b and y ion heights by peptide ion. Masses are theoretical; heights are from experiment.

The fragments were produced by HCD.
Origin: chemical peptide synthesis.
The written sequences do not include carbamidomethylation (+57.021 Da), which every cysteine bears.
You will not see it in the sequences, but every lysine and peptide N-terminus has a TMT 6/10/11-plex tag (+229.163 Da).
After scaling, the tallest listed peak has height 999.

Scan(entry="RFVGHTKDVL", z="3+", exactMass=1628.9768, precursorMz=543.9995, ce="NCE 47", mz_values=[132.102, 193.639, 231.170, 267.173, 316.708, 345.218, 386.271, 413.748, 464.272, 471.285, 533.340, 622.864, 632.408, 689.430, 703.455, 804.503, 826.489, 927.536], intensity_values=[165, 999, 318, 219, 143, 241, 878, 625, 143, 143, 274, 461, 296, 603, 263, 329, 208, 219], assignment=["y1", "b1++", "y2", "b2++", "b3++", "b4++", "b1", "b5++", "b6++", "y6++", "b2", "y9++", "b3", "b4", "y4", "y5", "b5", "b6"])

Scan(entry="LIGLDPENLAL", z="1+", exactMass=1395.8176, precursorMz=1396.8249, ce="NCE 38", mz_values=[343.254, 456.338, 513.360, 626.444, 741.471, 838.524, 967.566, 1081.609, 1194.693], intensity_values=[749, 370, 470, 200, 999, 10, 40, 70, 20], assignment=["b1", "b2", "b3", "b4", "b5", "b6", "b7", "b8", "b9"])

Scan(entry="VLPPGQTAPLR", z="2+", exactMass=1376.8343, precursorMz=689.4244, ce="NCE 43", mz_values=[175.119, 288.203, 329.239, 385.256, 420.240, 442.323, 456.293, 468.767, 539.375, 557.341, 685.399, 693.450, 742.421, 821.508, 839.473, 922.556, 936.526, 993.593, 1049.610, 1203.730], intensity_values=[220, 10, 999, 140, 30, 529, 90, 50, 30, 40, 20, 40, 60, 30, 150, 20, 390, 10, 140, 20], assignment=["y1", "y2", "b1", "y3", "y8++", "b2", "y4", "y9++", "b3", "y5", "y6", "b5", "y7", "b6", "y8", "b7", "y9", "b8", "y10", "b10"])

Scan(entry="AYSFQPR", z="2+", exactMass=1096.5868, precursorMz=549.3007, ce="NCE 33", mz_values=[175.119, 272.172, 301.207, 400.230, 464.271, 547.299, 551.303, 634.331, 698.371, 797.394, 826.430], intensity_values=[235, 367, 470, 59, 235, 103, 602, 206, 573, 411, 999], assignment=["y1", "y2", "b1", "y3", "b2", "y4", "b3", "y5", "b4", "y6", "b5"])